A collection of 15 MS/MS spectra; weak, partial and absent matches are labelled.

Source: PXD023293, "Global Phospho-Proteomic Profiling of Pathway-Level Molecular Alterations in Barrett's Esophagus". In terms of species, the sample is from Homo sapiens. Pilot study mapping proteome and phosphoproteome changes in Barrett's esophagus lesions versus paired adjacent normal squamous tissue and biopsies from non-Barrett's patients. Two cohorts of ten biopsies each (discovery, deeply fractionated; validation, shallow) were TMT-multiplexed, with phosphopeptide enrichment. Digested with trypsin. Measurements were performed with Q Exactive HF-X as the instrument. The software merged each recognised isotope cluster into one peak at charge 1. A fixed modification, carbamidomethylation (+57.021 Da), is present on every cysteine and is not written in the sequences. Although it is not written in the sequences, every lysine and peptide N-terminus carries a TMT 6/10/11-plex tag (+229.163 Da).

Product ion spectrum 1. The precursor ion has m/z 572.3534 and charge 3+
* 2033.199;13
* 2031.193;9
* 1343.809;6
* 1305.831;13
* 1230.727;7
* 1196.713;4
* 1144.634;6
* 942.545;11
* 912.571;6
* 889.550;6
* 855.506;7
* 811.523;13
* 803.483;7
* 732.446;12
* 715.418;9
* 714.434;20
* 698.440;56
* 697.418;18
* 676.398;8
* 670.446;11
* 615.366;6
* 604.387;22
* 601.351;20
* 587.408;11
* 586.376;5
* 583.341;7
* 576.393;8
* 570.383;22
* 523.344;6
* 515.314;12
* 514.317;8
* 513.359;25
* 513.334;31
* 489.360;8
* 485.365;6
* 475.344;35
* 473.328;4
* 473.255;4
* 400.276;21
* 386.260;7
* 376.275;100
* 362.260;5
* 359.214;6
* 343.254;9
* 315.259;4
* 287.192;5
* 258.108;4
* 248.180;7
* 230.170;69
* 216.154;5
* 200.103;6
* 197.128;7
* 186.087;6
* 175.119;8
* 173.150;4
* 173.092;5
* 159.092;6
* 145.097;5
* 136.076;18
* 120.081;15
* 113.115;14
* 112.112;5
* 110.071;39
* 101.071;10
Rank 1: LGIGQLTAQEVK [very high, 99%]
Identified fragments: 101.071 Imm-Q, 145.097 int. TA-CO, 173.092 int. TA, 186.087 int. GQ, 200.103 int. AQ, 230.170 tag ion, 258.108 int. QE, 315.259 a1, 343.254 b1, 376.275 y1, 400.276 b2, 475.344 y2, 485.365 a3, 513.359 b3, 570.383 b4, 586.376 y3-H2O, 604.387 y3, 670.446 a5, 698.440 b5, 714.434 y4-H2O, 715.418 y4-NH3, 732.446 y4, 803.483 y5, 811.523 b6, 912.571 b7

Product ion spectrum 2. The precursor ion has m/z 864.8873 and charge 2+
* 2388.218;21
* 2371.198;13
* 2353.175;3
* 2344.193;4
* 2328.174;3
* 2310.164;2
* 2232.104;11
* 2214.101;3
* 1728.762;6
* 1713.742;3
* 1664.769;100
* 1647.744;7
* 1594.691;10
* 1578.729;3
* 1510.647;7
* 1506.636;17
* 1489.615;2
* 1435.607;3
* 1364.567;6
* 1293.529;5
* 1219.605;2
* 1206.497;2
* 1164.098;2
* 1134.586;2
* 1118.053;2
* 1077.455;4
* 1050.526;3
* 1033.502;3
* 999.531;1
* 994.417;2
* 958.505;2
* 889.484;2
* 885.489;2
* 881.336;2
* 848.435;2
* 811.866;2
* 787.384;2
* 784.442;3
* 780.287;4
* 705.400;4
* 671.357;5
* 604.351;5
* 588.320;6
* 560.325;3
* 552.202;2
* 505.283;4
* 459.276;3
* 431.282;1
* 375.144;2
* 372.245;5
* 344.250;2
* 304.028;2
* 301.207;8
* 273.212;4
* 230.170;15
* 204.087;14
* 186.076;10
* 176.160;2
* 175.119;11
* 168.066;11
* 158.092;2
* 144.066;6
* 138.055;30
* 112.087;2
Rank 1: AASEM[+15.9949]LTNNCCGR [high, 90%]
Identified fragments: 112.087 Imm-R-NH3, 158.092 y1-NH3, 175.119 y1, 230.170 tag ion, 273.212 a1, 301.207 b1, 344.250 a2, 372.245 b2, 375.144 y3-NH3, 431.282 a3, 459.276 b3, 552.202 y4, 560.325 a4, 588.320 b4, 671.357 b5-CH4SO, 780.287 y6, 784.442 b6-CH4SO, 848.435 b6, 881.336 y7, 885.489 b7-CH4SO, 994.417 y8, 999.531 b8-CH4SO, 1077.455 y9-CH4SO, 1206.497 y10-CH4SO, 1293.529 y11-CH4SO, 1364.567 y12-CH4SO, 1728.762 parent

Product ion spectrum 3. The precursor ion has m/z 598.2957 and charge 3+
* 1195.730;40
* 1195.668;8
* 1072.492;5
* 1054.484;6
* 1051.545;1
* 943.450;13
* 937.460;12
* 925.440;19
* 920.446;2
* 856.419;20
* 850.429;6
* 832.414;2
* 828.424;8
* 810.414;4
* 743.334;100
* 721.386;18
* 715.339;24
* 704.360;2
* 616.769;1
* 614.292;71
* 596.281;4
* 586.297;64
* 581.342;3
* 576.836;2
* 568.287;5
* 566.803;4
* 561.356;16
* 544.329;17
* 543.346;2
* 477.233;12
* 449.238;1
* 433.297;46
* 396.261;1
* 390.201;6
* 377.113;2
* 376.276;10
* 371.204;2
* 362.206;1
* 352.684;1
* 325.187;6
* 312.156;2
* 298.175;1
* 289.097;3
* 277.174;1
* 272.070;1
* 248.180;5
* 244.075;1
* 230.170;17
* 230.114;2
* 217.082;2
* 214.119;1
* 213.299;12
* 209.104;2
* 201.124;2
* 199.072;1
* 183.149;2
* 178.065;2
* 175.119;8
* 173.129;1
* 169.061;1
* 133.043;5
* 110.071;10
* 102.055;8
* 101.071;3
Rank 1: CSHELSECQGK [very high, 99%]
Identified fragments: 101.071 Imm-Q, 102.055 Imm-E, 110.071 Imm-H, 133.043 Imm-C(cam), 173.129 int. LS-CO, 199.072 int. SE-H2O, 201.124 int. LS, 217.082 int. SE, 230.170 tag ion, 289.097 int. CQ, 352.684 y4-NH3++, 362.206 a1, 376.276 y1, 377.113 int. SEC, 390.201 b1, 433.297 y2, 449.238 a2, 477.233 b2, 543.346 y3-H2O, 544.329 y3-NH3, 561.356 y3, 586.297 a3, 596.281 b3-H2O, 614.292 b3, 616.769 b8++, 704.360 y4-NH3, 715.339 a4, 721.386 y4, 743.334 b4, 828.424 a5, 832.414 y5-H2O, 850.429 y5, 856.419 b5, 925.440 b6-H2O, 937.460 y6, 943.450 b6, 1054.484 b7-H2O, 1072.492 b7

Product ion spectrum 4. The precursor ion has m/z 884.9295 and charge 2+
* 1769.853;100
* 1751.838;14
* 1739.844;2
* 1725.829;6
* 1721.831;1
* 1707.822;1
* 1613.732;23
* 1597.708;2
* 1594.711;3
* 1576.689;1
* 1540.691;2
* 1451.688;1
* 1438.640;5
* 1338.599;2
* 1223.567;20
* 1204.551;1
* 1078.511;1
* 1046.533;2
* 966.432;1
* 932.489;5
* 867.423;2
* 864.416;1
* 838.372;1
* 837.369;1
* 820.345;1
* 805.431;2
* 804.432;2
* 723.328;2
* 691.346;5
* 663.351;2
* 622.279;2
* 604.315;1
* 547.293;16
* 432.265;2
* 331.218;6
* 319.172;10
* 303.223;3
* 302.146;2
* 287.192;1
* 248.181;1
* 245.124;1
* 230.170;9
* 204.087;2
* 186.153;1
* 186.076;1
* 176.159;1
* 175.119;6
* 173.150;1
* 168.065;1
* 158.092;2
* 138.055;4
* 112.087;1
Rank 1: TTDGSLQNTSSEGSR [very high, 99%]
Identified fragments: 112.087 Imm-R-NH3, 158.092 y1-NH3, 175.119 y1, 230.170 tag ion, 245.124 y2-NH3, 302.146 y3-NH3, 303.223 a1, 319.172 y3, 331.218 b1, 432.265 b2, 547.293 b3, 604.315 b4, 622.279 y6, 663.351 a5, 691.346 b5, 723.328 y7, 804.432 b6, 820.345 y8-NH3, 837.369 y8, 838.372 y8 iso1, 932.489 b7, 1046.533 b8, 1078.511 y10, 1204.551 y12-H2O, 1438.640 y14

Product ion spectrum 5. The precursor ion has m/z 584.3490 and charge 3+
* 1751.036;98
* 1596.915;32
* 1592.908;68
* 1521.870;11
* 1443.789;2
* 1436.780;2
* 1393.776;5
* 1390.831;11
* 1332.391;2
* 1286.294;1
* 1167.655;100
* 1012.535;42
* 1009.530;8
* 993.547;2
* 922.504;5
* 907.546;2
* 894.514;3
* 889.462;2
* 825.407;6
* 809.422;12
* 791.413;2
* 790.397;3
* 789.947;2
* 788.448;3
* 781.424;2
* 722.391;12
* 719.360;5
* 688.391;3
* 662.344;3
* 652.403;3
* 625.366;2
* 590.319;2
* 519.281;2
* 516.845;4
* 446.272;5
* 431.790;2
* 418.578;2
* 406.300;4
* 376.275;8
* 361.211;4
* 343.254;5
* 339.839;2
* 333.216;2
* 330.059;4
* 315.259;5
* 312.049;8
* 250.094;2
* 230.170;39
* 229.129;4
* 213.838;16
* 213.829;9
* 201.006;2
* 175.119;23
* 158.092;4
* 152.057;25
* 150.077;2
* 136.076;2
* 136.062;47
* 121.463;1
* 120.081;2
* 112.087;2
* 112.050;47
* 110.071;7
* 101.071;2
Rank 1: MSAAEAVKEK [high, 90%]
Identified fragments: 230.170 tag ion, 333.216 a1, 361.211 b1, 376.275 y1, 431.790 y3++, 516.845 y5++, 519.281 b3, 590.319 b4, 652.403 y8++, 688.391 b9++, 719.360 b5, 790.397 b6, 889.462 b7, 1390.831 y9, 1751.036 parent

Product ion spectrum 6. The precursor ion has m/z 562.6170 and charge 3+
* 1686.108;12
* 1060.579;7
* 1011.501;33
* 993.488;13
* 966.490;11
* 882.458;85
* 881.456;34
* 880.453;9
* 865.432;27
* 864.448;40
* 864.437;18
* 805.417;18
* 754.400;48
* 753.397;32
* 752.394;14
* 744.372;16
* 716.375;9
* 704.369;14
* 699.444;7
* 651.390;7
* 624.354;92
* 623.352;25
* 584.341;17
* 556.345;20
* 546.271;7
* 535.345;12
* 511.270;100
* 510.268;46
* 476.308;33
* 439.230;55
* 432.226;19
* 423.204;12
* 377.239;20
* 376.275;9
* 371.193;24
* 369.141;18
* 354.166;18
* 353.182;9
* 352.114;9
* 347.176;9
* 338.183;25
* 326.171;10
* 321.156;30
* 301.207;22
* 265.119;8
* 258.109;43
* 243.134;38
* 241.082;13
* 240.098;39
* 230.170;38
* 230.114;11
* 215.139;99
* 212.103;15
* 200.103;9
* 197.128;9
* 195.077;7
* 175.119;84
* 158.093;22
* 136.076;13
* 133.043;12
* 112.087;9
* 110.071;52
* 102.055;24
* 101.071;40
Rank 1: APWCHTTNSQVR [very high, 99%]
Identified fragments: 101.071 Imm-Q, 110.071 Imm-H, 112.087 Imm-R-NH3, 133.043 Imm-C(cam), 158.093 y1-NH3, 175.119 y1, 230.170 tag ion, 301.207 b1, 556.345 a3, 584.341 b3, 704.369 y6, 716.375 a4, 744.372 b4, 805.417 y7

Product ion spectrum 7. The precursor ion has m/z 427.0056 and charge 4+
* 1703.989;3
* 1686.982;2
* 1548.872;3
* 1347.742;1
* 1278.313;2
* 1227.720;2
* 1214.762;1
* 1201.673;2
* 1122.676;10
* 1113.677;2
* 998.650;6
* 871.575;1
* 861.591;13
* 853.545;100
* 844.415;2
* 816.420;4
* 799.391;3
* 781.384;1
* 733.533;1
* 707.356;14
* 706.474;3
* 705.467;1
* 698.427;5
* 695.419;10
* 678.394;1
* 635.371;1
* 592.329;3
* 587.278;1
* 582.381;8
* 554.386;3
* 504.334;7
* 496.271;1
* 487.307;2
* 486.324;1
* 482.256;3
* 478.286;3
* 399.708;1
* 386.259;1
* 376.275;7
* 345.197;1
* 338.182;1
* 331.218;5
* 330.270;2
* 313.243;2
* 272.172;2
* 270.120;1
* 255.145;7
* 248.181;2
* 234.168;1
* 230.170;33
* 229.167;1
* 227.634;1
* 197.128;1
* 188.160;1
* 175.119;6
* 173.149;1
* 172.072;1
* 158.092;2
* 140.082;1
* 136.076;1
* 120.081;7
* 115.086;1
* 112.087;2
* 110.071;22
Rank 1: TFNDHKQK [very high, 99%]
Identified fragments: 110.071 Imm-H, 120.081 Imm-F, 230.170 tag ion, 331.218 b1, 376.275 y1, 478.286 b2, 486.324 y2-H2O, 487.307 y2-NH3, 504.334 y2, 592.329 b3, 707.356 b4, 816.420 a5, 844.415 b5, 861.591 y3, 998.650 y4, 1113.677 y5, 1201.673 b6, 1227.720 y6

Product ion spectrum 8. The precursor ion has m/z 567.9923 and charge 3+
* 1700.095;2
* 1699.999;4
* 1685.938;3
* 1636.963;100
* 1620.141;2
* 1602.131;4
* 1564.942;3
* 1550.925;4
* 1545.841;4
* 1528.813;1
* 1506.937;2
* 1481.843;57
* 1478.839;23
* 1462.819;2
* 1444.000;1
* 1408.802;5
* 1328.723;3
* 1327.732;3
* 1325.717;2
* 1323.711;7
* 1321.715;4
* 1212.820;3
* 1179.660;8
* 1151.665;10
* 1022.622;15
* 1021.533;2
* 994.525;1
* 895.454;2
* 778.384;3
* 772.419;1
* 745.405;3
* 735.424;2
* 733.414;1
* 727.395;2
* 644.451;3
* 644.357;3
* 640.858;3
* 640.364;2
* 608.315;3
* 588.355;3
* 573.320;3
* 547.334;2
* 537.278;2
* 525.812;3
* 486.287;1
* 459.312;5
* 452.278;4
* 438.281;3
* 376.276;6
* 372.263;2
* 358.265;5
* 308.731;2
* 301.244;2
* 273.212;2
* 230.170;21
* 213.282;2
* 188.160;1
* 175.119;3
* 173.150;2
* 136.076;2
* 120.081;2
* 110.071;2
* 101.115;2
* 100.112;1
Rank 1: GKVCFEM[+15.9949]K [high, 90%]
Identified fragments: 120.081 Imm-F, 230.170 tag ion, 358.265 y1-H2O, 372.263 b3++, 376.276 y1, 452.278 b4++, 459.312 y2-CH4SO, 525.812 b5++, 588.355 y3-CH4SO, 644.451 b2, 735.424 y4-CH4SO, 895.454 y5-CH4SO, 994.525 y6-CH4SO, 1151.665 a6, 1179.660 b6

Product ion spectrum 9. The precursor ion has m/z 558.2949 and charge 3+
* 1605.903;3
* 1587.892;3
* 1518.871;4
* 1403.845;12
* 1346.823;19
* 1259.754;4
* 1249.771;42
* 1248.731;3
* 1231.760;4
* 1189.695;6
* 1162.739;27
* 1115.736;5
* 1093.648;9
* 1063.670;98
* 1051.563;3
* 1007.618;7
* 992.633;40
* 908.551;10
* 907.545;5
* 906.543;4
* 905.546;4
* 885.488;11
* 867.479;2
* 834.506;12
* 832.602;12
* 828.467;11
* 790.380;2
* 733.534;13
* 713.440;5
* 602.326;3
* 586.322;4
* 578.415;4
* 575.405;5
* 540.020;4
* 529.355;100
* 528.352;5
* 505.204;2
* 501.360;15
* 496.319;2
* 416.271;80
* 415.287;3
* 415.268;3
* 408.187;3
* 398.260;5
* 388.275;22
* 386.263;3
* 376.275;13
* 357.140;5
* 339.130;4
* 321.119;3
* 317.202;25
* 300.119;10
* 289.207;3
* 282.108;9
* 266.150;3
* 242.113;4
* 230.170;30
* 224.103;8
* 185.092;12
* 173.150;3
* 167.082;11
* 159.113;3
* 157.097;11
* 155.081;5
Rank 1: MGPAM[+15.9949]GPALGAGIER [low, 55%] / M[+15.9949]GPAMGPALGAGIER [very low, 5%] / something unlisted [low, 40%]
These differ only in where the modification sits.
Identified fragments for the leading candidate: 230.170 tag ion, 586.322 b4, 602.326 y6, 790.380 b6

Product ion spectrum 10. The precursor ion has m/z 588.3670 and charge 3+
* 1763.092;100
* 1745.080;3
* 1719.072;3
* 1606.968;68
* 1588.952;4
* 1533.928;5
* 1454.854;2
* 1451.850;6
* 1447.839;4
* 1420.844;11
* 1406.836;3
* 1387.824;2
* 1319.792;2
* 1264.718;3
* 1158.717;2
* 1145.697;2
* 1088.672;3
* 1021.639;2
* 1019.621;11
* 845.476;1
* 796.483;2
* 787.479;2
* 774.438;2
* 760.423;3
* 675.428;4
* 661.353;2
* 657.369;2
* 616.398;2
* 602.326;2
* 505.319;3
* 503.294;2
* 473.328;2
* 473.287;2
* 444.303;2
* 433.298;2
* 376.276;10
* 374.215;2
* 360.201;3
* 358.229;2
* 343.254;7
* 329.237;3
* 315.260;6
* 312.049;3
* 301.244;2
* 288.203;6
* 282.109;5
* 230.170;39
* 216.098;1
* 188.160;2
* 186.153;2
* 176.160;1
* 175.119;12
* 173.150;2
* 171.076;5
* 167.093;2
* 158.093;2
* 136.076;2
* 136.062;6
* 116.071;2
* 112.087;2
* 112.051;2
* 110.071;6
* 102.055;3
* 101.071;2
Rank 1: ITGTKEGIEK [high, 90%]
Identified fragments: 102.055 Imm-E, 230.170 tag ion, 315.260 a1, 343.254 b1, 376.276 y1, 444.303 b2, 473.328 a3, 505.319 y2, 675.428 y4, 1088.672 b6, 1145.697 b7, 1319.792 y8, 1387.824 b9, 1420.844 y9, 1763.092 parent

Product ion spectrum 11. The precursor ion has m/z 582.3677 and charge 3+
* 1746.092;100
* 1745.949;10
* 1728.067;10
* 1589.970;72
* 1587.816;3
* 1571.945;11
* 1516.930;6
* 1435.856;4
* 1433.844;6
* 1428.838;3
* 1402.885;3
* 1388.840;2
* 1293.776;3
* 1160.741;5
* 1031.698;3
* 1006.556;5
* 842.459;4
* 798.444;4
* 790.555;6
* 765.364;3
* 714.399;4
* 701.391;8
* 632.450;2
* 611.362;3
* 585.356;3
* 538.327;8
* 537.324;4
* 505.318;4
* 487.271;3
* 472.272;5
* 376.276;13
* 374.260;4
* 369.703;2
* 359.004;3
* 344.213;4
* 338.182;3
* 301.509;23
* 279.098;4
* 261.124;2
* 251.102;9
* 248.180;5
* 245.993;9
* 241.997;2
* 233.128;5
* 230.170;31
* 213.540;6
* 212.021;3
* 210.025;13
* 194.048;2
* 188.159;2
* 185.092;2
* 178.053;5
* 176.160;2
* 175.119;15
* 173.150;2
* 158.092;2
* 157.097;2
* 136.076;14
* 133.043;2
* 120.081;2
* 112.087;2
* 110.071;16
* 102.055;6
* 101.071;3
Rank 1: NQIEQLGKK [high, 90%]
Identified fragments: 101.071 Imm-Q, 102.055 Imm-E, 230.170 tag ion, 344.213 b1, 376.276 y1, 472.272 b2, 585.356 b3, 714.399 b4, 790.555 y3, 842.459 b5, 1031.698 y5, 1160.741 y6

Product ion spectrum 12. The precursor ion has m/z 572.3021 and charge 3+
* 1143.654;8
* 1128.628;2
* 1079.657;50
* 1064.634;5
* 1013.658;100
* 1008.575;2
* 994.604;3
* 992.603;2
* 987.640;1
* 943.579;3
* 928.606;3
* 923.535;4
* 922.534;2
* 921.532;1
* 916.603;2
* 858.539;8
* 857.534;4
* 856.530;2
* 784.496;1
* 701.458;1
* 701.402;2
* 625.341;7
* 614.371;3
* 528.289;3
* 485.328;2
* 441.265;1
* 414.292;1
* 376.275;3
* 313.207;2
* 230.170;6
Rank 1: LAAESSSSQPPQQR [high, 90%]
Identified fragments: 230.170 tag ion, 414.292 b2, 485.328 b3, 528.289 y4, 614.371 b4, 625.341 y5, 701.402 b5

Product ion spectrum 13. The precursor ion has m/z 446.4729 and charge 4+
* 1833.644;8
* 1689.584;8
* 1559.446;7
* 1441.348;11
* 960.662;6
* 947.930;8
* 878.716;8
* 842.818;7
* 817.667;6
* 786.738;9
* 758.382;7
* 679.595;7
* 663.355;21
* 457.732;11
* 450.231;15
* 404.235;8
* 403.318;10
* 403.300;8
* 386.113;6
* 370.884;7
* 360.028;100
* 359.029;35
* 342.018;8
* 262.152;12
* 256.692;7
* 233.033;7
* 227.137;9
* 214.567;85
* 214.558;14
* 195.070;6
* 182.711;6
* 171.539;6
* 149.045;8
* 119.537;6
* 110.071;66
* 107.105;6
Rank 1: ATSSSHNPGHQSTSR [high, 90%]
Identified fragments: 110.071 Imm-H, 262.152 y2, 450.231 y4, 457.732 b7++, 663.355 b5

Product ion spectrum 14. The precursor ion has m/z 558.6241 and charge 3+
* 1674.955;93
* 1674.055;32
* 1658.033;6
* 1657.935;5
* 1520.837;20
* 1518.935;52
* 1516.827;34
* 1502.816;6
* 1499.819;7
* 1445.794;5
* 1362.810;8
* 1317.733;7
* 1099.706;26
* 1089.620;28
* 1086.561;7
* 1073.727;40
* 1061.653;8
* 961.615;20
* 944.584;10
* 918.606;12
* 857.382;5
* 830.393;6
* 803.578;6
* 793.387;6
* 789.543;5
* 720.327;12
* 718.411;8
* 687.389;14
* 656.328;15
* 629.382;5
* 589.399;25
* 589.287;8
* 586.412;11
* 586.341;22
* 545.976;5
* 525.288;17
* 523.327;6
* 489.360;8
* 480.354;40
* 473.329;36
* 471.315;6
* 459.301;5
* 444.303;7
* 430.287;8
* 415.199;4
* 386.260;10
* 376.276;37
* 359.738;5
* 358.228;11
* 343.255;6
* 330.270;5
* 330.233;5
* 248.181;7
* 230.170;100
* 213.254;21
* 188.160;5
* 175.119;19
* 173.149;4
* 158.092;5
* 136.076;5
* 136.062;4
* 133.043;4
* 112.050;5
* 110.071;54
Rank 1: M[+15.9949]PDMHVNMPK [high, 95%]
Identified fragments: 110.071 Imm-H, 230.170 tag ion, 376.276 y1, 473.329 y2, 525.288 b3-CH4SO, 589.287 b3, 656.328 b4-CH4SO, 718.411 y4, 720.327 b4, 793.387 b5-CH4SO, 857.382 b5

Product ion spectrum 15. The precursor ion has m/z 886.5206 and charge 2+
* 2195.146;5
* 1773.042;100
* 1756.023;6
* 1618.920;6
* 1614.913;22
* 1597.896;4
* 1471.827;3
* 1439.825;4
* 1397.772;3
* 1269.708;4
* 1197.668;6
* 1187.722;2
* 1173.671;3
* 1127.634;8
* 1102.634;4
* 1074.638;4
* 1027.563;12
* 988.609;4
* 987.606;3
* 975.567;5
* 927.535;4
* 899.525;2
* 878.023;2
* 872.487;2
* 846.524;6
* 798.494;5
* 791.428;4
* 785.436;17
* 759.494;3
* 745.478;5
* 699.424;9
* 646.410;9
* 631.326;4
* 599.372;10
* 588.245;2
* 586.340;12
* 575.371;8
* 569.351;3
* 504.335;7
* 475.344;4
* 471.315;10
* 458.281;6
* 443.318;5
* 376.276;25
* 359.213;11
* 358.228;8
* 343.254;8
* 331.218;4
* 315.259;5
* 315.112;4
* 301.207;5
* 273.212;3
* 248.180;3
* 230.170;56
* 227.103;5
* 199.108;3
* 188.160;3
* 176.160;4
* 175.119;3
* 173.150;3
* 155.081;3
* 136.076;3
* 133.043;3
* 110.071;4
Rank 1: AGLQADLEVAAQK [very high, 99%]
Identified fragments: 230.170 tag ion, 273.212 a1, 301.207 b1, 358.228 b2, 376.276 y1, 443.318 a3, 471.315 b3, 504.335 y2, 575.371 y3, 599.372 b4, 646.410 y4, 745.478 y5, 785.436 b6, 987.606 y7, 1027.563 b8, 1102.634 y8, 1173.671 y9, 1197.668 b10, 1471.827 y12